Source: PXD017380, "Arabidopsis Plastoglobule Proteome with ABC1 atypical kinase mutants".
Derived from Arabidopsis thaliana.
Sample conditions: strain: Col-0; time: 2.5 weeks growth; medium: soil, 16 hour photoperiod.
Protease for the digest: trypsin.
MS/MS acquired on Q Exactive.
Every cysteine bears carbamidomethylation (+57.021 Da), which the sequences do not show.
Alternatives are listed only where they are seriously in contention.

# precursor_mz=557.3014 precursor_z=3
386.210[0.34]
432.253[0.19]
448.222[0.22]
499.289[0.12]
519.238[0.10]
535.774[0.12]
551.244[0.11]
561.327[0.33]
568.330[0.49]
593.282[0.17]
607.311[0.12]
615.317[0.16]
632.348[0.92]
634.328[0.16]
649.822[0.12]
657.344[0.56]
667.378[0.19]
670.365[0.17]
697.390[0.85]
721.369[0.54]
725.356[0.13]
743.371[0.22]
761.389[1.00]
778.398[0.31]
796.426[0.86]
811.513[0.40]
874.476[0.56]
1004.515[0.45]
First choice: VKPSSPAELEALM(ox)GPK
Confidence: long shot
Close rivals: VKPSSPAELESLMGPK, long shot
Measured neutral mass: 1668.882 Da
Labelled peaks (top candidate): {"y4": 448.222, "b5": 499.289, "y6-NH3": 615.317, "y6": 632.348, "b7": 667.378, "y7-CH4SO": 697.390, "y7-H2O": 743.371, "y7": 761.389, "b8-H2O": 778.398, "b8": 796.426, "y8": 874.476}